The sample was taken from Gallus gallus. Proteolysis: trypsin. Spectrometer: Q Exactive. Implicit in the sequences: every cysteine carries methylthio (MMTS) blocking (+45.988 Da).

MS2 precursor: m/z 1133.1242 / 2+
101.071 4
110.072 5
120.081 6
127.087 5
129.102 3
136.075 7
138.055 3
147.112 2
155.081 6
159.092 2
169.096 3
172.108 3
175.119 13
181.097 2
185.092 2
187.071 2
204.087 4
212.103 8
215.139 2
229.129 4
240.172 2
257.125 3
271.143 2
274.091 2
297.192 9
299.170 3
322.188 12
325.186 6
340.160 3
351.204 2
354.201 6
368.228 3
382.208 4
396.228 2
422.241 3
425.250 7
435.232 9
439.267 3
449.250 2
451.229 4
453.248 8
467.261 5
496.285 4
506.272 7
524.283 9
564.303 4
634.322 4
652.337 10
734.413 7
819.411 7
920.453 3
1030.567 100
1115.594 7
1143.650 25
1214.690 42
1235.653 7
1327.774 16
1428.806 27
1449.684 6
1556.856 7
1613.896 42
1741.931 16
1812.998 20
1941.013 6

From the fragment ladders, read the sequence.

Taking the precursor at m/z 1133.1242 with its charge of 2+, we get a neutral mass of 2264.234 Da.

y series, C-terminal end first, starting from the mass of water plus a proton (19.018):
y1 175.119: +156.101 = R
y2 322.188: +147.069 = F
y3 451.229: +129.041 = E
y4 564.303: +113.074 = L/I
y6 734.413: +170.110 = a mass that would fit A + V, or G + L/I
y 1030.567: +296.154 = a stretch that the mass alone does not identify
y 1143.650: +113.083 = L/I
y 1214.690: +71.040 = A
y 1327.774: +113.084 = L/I
y 1428.806: +101.032 = T
y 1556.856: +128.050 = Q
y 1613.896: +57.040 = G
y 1812.998: +199.102 = a mass that would fit A + Q
MH+ - last y ion: 452.24 = a stretch that the mass alone does not identify

b ions, from the N-terminus, starting at a proton (1.007):
b2 155.081: +154.074 = a mass that would fit G + P
b3 212.103: +57.022 = G
b4 325.186: +113.083 = L/I
b5 382.208: +57.022 = G
b6 453.248: +71.040 = A
b7 524.283: +71.035 = A
b8 652.337: +128.054 = Q
b 1235.653: +583.316 = a stretch that the mass alone does not identify

Result: (154.074 Da)GLGAAQGQTLAL(296.154 Da)(170.110 Da)LEFR, incomplete where a mass is shown. L = Leu or Ile.

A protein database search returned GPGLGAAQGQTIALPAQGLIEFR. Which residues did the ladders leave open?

GP weighs 154.074, for the gap of 154.074.
PAQ weighs 296.148, for the gap of 296.154.
GL weighs 170.106, for the gap of 170.110.
Calculated mass 2264.228 Da; observed 2264.234 Da.

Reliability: 99%
Fragment ions:
* 101.071 = Imm-Q
* 120.081 = Imm-F
* 127.087 = a2
* 155.081 = b2
* 169.096 = int. PA
* 175.119 = y1
* 212.103 = b3
* 215.139 = int. TI
* 257.125 = int. AQG
* 297.192 = a4
* 299.170 = int. QGL
* 322.188 = y2
* 325.186 = b4
* 382.208 = b5
* 425.250 = a6
* 435.232 = b6-H2O
* 451.229 = y3
* 453.248 = b6
* 467.261 = int. PAQGL
* 496.285 = a7
* 506.272 = b7-H2O
* 524.283 = b7
* 564.303 = y4
* 634.322 = b8-H2O
* 652.337 = b8
* 734.413 = y6
* 819.411 = b10-H2O
* 920.453 = b11-H2O
* 1030.567 = y9
* 1143.650 = y10
* 1214.690 = y11
* 1235.653 = b14
* 1327.774 = y12
* 1428.806 = y13
* 1556.856 = y14
* 1613.896 = y15
* 1741.931 = y16
* 1812.998 = y17